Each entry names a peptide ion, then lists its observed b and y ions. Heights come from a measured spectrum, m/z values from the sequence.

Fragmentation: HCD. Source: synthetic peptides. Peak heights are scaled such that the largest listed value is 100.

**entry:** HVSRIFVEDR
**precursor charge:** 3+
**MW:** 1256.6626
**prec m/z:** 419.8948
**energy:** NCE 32
#M/Z|norm. int. [%]|assignment
175.119|55.3|y(1)
237.135|19.3|b(2)
240.638|11.7|b(4)++
259.632|0.7|y(4)++
290.146|32.7|y(2)
297.180|1.7|b(5)++
324.167|0.8|b(3)
333.166|0.6|y(5)++
370.714|8.3|b(6)++
419.188|13.3|y(3)
467.759|2.3|y(7)++
480.268|1.5|b(4)
484.769|3.7|b(8)++
511.275|64.2|y(8)++
518.257|14.7|y(4)
542.283|4.2|b(9)++
560.809|100.0|y(9)++
593.352|0.8|b(5)
665.325|14.3|y(5)
740.420|2.3|b(6)
778.409|9.8|y(6)
839.489|0.5|b(7)

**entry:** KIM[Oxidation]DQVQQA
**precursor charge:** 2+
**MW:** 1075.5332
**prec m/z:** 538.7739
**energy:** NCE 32
#M/Z|norm. int. [%]|assignment
218.114|40.9|y(2)
242.186|3.4|b(2)
316.657|18.2|b(5)++
346.172|6.3|y(3)
366.191|11.9|b(6)++
389.222|13.5|b(3)
430.221|6.0|b(7)++
445.241|1.5|y(4)
494.250|10.0|b(8)++
504.249|15.7|b(4)
632.307|69.4|b(5)
731.376|100.0|b(6)
859.434|56.0|b(7)
987.493|1.3|b(8)

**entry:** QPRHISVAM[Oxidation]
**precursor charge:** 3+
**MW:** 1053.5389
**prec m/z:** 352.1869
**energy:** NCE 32
#M/Z|norm. int. [%]|assignment
166.053|100.0|y(1)
237.090|11.3|y(2)
260.143|3.8|b(4)++
316.685|11.8|b(5)++
360.201|29.3|b(6)++
382.220|11.9|b(3)
519.279|62.0|b(4)
632.363|7.9|b(5)
719.395|22.8|b(6)

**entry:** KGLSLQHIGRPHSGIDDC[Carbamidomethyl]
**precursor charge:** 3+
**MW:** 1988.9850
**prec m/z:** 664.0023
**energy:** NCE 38
#M/Z|norm. int. [%]|assignment
179.048|100.0|y(1)
186.124|4.4|b(2)
250.166|4.6|b(5)++
294.075|27.5|y(2)
299.208|7.9|b(3)
382.724|5.0|b(7)++
386.240|4.9|b(4)
409.102|5.3|y(3)
499.324|5.9|b(5)
545.828|3.7|b(10)++
627.382|11.5|b(6)
662.883|4.5|b(12)++
682.312|2.8|y(12)++
706.399|3.4|b(13)++
734.910|7.6|b(14)++
764.441|9.8|b(7)
791.452|2.2|b(15)++
846.400|2.5|y(15)++
848.966|3.6|b(16)++
877.525|2.7|b(8)
900.352|3.9|y(8)
902.942|2.0|y(16)++
906.479|4.2|b(17)++
1090.648|2.1|b(10)
1113.474|15.5|y(10)
1226.558|8.1|y(11)
1363.617|5.1|y(12)

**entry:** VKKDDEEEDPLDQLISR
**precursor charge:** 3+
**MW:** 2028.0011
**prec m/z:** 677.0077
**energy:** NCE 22
#M/Z|norm. int. [%]|assignment
175.119|3.7|y(1)
228.171|3.2|b(2)
262.151|14.0|y(2)
308.692|1.0|y(5)++
356.266|0.4|b(3)
366.206|2.1|y(6)++
375.235|19.4|y(3)
422.706|3.6|b(7)++
471.274|100.0|y(8)++
487.227|11.2|b(8)++
488.319|14.7|y(4)
528.788|12.9|y(9)++
544.741|80.0|b(9)++
586.320|4.5|b(5)
593.267|11.9|b(10)++
616.378|20.0|y(5)
649.809|37.8|b(11)++
707.323|25.8|b(12)++
715.362|3.0|b(6)
722.352|1.7|y(12)++
731.405|41.5|y(6)
771.352|11.0|b(13)++
827.894|13.8|b(14)++
884.436|8.7|b(15)++
901.426|4.6|y(15)++
927.952|1.8|b(16)++
941.541|32.4|y(8)
965.474|1.1|y(16)++
973.447|5.8|b(8)
1056.568|5.0|y(9)
1088.474|31.9|b(9)
1185.611|1.7|y(10)
1298.611|1.4|b(11)
1413.638|0.9|b(12)

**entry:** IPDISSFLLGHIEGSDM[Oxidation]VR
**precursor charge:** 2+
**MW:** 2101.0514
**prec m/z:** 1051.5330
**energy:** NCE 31
#M/Z|norm. int. [%]|assignment
175.119|57.8|y(1)
211.144|31.0|b(2)
274.187|13.8|y(2)
326.171|100.0|b(3)
421.223|31.6|y(3)
439.255|26.5|b(4)
526.287|14.0|b(5)
680.303|43.0|y(6)
760.388|40.8|b(7)
788.893|13.8|y(14)++
809.346|38.1|y(7)
832.409|10.4|y(15)++
873.472|27.6|b(8)
888.951|27.4|y(16)++
922.430|15.5|y(8)
994.991|52.2|y(18)++
1059.489|36.0|y(9)
1116.510|78.6|y(10)
1180.636|26.8|b(11)
1229.594|41.7|y(11)
1293.720|10.1|b(12)
1342.678|30.0|y(12)
1489.747|14.3|y(13)
1663.811|21.6|y(15)

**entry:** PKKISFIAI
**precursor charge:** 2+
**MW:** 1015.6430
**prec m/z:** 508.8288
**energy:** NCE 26
#M/Z|norm. int. [%]|assignment
132.102|18.0|y(1)
203.139|43.5|y(2)
226.155|8.1|b(2)
316.223|2.8|y(3)
351.221|2.3|b(6)++
354.250|3.5|b(3)
407.763|39.8|b(7)++
443.281|100.0|b(8)++
460.302|2.2|y(8)++
467.334|6.6|b(4)
550.324|0.9|y(5)
554.366|2.6|b(5)
701.434|12.8|b(6)
791.503|13.4|y(7)
814.519|48.1|b(7)
885.556|21.9|b(8)
919.598|5.5|y(8)

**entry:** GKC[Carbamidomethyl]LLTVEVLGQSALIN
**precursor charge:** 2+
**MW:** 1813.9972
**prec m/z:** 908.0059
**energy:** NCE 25
#M/Z|norm. int. [%]|assignment
133.061|16.1|y(1)
186.124|7.6|b(2)
246.145|92.1|y(2)
346.154|6.0|b(3)
359.229|25.2|y(3)
430.266|13.5|y(4)
459.238|26.9|b(4)
517.298|15.3|y(5)
572.323|68.3|b(5)
645.357|5.0|y(6)
673.370|38.4|b(6)
702.378|56.3|y(7)
728.895|71.3|b(14)++
772.439|67.4|b(7)
785.437|100.0|b(15)++
815.462|56.3|y(8)
841.979|39.1|b(16)++
901.481|42.4|b(8)
914.531|25.8|y(9)
1000.550|61.2|b(9)
1043.573|31.7|y(10)
1113.634|72.8|b(10)
1170.655|8.5|b(11)
1243.689|15.2|y(12)
1298.714|22.5|b(12)
1385.746|7.2|b(13)
1456.783|27.2|b(14)
1569.867|35.3|b(15)

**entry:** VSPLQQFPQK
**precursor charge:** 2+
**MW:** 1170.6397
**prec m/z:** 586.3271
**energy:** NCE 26
#M/Z|norm. int. [%]|assignment
147.113|1.5|y(1)
187.108|5.6|b(2)
275.171|0.4|y(2)
284.160|0.5|b(3)
372.224|6.9|y(3)
388.208|0.5|y(6)++
397.245|0.4|b(4)
444.751|0.7|y(7)++
493.277|100.0|y(8)++
519.293|3.4|y(4)
525.303|0.4|b(5)
536.793|12.2|y(9)++
647.351|3.8|y(5)
775.410|10.9|y(6)
800.430|0.5|b(7)
888.494|4.4|y(7)
985.547|14.6|y(8)
1072.579|1.5|y(9)

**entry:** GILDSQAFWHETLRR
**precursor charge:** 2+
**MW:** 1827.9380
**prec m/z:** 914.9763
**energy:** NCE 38
#M/Z|norm. int. [%]|assignment
171.113|29.4|b(2)
175.119|84.9|y(1)
284.197|10.6|b(3)
399.224|9.0|b(4)
486.256|7.3|b(5)
499.270|12.1|y(7)++
545.352|10.9|y(4)
572.804|12.9|y(8)++
608.323|12.2|y(9)++
672.352|3.9|y(10)++
674.394|9.1|y(5)
685.352|8.0|b(7)
715.868|100.0|y(11)++
811.453|11.2|y(6)
829.924|9.5|y(13)++
997.533|5.1|y(7)
1144.601|6.0|y(8)
1155.558|11.9|b(10)
1215.638|8.7|y(9)
1284.601|4.7|b(11)
1654.834|7.3|b(14)

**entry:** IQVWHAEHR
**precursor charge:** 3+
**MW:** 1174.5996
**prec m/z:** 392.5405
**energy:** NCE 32
#M/Z|norm. int. [%]|assignment
156.593|0.7|y(2)++
175.119|52.1|y(1)
242.150|14.4|b(2)
256.632|1.0|y(4)++
312.178|61.8|y(2)
325.162|92.9|y(5)++
341.218|0.6|b(3)
418.202|29.7|y(6)++
441.220|27.2|y(3)
467.736|10.2|y(7)++
512.258|100.0|y(4)
531.765|4.1|y(8)++
649.316|81.3|y(5)
835.396|40.8|y(6)
934.464|1.8|y(7)

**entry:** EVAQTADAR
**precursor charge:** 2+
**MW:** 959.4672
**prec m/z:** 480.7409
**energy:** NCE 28
#M/Z|norm. int. [%]|assignment
175.119|27.7|y(1)
229.118|23.2|b(2)
246.156|51.1|y(2)
300.155|4.4|b(3)
331.167|8.0|y(6)++
361.183|21.6|y(3)
432.220|37.8|y(4)
533.268|100.0|y(5)
661.326|49.6|y(6)
715.326|5.8|b(7)
732.363|88.1|y(7)

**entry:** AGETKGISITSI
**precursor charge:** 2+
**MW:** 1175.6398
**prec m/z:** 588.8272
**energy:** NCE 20
#M/Z|norm. int. [%]|assignment
129.066|2.9|b(2)
132.102|12.6|y(1)
219.134|100.0|y(2)
258.108|5.5|b(3)
320.182|55.4|y(3)
359.156|6.3|b(4)
429.240|5.4|b(9)++
433.266|5.8|y(4)
479.764|28.7|b(10)++
487.251|6.7|b(5)
520.298|26.6|y(5)
523.280|21.3|b(11)++
524.798|3.9|y(10)++
544.273|1.6|b(6)
553.309|3.2|y(11)++
657.357|45.0|b(7)
690.403|5.3|y(7)
744.389|13.0|b(8)
818.498|3.6|y(8)
857.473|63.1|b(9)
919.546|8.7|y(9)
958.520|73.1|b(10)
1045.552|18.2|b(11)
1048.589|1.6|y(10)
1105.610|0.8|y(11)

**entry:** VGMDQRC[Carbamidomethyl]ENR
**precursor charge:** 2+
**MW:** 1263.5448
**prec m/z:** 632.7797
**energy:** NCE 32
#M/Z|norm. int. [%]|assignment
175.119|16.3|y(1)
289.162|26.1|y(2)
431.701|100.0|y(6)++
578.235|5.9|y(4)
976.398|15.0|b(8)
977.422|7.8|y(7)
1090.440|6.9|b(9)